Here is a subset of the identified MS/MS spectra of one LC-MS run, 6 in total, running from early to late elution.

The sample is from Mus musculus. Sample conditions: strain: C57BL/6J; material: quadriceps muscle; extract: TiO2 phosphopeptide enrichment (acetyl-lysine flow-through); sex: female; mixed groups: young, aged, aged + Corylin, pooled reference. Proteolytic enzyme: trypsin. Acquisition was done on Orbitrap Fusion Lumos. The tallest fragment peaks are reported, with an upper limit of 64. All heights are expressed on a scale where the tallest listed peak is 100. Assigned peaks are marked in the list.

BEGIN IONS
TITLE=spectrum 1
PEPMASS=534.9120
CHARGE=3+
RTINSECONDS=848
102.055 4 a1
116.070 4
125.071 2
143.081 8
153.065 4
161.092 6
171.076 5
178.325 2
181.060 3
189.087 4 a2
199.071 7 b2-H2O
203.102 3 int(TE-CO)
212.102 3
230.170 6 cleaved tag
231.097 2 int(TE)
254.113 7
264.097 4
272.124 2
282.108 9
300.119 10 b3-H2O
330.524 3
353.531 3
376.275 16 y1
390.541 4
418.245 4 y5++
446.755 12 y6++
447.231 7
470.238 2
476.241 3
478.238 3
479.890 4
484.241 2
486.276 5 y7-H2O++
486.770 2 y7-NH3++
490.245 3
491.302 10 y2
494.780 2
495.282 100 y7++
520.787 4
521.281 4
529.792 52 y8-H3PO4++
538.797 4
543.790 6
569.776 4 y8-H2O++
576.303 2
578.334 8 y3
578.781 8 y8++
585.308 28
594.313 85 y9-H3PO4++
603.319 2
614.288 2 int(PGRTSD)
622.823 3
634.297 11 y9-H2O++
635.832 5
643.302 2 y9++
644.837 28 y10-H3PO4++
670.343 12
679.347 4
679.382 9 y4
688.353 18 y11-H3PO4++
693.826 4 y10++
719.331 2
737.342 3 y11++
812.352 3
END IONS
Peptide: [Acetyl]-SSTES[Phospho]PGRTSDK[TMT6plex]
Match probability: 99%
Other candidates: none in contention
Elemental formula: C58[13C]4H105N17[15N]O29P
Theoretical neutral mass: 1601.7137 Da
Explained intensity: 70%
Neutral mass: 1601.714 Da

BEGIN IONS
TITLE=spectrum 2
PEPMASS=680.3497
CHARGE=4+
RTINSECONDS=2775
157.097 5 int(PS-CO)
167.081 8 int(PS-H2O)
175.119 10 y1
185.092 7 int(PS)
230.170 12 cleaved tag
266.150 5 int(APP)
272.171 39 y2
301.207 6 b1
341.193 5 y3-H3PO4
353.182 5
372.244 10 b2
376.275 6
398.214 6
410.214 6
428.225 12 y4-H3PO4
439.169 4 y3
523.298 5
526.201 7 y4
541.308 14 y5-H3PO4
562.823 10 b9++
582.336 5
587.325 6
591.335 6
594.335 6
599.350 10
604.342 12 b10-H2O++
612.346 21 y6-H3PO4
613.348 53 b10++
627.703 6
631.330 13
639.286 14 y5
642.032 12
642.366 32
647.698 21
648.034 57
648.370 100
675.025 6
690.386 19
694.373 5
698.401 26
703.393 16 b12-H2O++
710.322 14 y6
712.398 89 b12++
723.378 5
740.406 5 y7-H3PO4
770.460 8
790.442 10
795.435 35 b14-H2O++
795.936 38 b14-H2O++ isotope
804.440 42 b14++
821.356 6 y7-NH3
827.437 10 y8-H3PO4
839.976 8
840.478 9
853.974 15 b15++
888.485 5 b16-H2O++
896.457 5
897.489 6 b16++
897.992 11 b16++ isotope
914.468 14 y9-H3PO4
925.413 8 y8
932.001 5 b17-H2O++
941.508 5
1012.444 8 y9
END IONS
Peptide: [TMT6plex]-AAPPRPGTFTPTPSVSSQALSS[Phospho]PR
Match probability: 98%
Other candidates: none in contention
Elemental formula: C113[13C]4H190N32[15N]O39P
Theoretical neutral mass: 2717.3741 Da
Explained intensity: 59%
Neutral mass: 2717.370 Da

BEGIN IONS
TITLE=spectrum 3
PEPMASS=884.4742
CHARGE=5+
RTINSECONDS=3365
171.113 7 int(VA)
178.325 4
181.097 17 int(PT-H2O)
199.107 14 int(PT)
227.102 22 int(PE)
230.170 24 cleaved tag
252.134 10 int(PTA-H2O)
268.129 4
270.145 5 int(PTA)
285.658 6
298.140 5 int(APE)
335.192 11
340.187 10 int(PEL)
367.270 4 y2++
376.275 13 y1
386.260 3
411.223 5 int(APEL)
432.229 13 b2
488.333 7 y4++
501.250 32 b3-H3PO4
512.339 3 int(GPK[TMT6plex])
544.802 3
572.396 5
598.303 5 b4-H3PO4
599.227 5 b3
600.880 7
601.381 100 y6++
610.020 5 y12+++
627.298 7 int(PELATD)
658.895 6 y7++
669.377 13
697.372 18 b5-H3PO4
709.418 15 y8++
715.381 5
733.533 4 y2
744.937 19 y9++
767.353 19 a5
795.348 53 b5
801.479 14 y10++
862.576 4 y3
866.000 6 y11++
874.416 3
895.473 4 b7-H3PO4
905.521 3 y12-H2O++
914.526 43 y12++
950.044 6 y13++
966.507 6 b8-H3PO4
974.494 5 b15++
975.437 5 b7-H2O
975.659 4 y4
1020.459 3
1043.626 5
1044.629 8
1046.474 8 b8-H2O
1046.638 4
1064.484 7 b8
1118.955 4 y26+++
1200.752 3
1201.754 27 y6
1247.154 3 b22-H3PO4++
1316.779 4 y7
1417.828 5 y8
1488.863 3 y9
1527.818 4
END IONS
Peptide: [TMT6plex]-SDS[Phospho]PVPTAPTSSGPK[TMT6plex]PSTTSVAPELATDPELEK[TMT6plex]K[TMT6plex]
Match probability: 99%
Other candidates: none in contention
Elemental formula: C179[13C]16H322N41[15N]4O67P
Theoretical neutral mass: 4417.3328 Da
Explained intensity: 87%
Neutral mass: 4417.335 Da

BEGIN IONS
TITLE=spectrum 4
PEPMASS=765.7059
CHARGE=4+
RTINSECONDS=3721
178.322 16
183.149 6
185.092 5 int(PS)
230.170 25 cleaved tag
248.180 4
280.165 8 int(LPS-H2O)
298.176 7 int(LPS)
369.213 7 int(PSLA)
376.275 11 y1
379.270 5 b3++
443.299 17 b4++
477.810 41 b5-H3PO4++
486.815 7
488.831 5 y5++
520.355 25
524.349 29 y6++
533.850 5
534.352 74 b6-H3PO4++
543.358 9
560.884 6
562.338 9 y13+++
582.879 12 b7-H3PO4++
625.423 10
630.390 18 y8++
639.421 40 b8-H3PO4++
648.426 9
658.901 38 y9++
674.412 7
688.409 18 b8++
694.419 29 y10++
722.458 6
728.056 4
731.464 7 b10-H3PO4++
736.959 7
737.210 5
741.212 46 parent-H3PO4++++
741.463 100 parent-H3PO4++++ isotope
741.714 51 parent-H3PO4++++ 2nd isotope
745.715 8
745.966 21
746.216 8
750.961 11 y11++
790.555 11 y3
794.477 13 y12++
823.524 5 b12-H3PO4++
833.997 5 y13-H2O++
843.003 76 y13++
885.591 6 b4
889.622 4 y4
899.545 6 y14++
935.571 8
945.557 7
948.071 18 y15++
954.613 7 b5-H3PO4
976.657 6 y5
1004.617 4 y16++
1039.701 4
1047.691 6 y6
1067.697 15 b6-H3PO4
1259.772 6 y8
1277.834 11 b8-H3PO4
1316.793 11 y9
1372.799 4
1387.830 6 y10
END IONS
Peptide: [TMT6plex]-VK[TMT6plex]AQS[Phospho]LPLPSLAGPDASVGK[TMT6plex]K[TMT6plex]
Match probability: 99%
Other candidates: none in contention
Elemental formula: C124[13C]16H240N29[15N]4O39P
Theoretical neutral mass: 3058.7967 Da
Explained intensity: 82%
Neutral mass: 3058.794 Da

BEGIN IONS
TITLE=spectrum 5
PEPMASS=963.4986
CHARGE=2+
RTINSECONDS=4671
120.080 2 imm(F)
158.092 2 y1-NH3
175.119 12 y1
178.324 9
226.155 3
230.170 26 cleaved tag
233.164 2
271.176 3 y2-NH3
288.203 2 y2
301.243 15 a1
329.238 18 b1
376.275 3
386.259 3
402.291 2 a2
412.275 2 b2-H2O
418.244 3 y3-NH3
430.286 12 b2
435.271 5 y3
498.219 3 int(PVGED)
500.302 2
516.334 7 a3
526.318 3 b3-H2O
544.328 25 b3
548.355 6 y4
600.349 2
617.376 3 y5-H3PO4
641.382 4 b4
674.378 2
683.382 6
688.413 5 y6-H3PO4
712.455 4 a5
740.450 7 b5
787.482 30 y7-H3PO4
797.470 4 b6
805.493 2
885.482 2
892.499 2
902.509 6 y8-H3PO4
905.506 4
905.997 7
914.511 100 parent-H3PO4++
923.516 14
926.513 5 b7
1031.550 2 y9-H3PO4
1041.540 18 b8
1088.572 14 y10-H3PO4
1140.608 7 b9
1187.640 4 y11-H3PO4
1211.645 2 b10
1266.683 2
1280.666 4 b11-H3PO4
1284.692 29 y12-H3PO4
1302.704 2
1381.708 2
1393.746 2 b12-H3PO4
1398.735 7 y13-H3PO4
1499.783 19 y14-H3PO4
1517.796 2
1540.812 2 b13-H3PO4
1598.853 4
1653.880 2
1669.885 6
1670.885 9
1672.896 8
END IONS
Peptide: [TMT6plex]-VTNPVGEDVAS[Phospho]IFLR
Match probability: 99%
Other candidates: none in contention
Elemental formula: C80[13C]4H138N20[15N]O28P
Theoretical neutral mass: 1924.9862 Da
Explained intensity: 81%
Neutral mass: 1924.983 Da

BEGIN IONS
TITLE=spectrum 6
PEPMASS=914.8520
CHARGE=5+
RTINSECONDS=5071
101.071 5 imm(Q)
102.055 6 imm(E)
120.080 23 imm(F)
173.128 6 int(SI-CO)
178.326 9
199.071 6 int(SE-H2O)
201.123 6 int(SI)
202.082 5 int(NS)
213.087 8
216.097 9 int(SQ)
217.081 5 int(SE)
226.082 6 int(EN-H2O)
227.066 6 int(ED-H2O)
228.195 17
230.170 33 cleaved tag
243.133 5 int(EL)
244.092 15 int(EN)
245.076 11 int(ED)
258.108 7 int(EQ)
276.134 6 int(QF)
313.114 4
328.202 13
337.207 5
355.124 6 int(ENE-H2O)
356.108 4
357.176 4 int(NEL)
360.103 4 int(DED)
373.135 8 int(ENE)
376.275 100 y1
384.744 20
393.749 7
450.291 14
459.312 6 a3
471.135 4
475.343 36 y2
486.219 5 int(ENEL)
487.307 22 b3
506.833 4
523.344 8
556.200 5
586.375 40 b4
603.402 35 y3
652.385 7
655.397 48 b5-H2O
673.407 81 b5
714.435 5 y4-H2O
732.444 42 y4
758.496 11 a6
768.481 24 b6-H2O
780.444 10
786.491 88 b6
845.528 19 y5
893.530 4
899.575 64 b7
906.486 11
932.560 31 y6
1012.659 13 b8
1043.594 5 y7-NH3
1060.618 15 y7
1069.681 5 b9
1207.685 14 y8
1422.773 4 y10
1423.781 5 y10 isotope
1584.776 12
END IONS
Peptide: [TMT6plex]-SGLVSIIIGAEDEDFENELEANSEDQNSQFQSLEQVK[TMT6plex]
Match probability: 90%
Other candidates: none in contention
Elemental formula: C190[13C]8H311N47[15N]2O74
Theoretical neutral mass: 4569.2288 Da
Explained intensity: 84%
Neutral mass: 4569.224 Da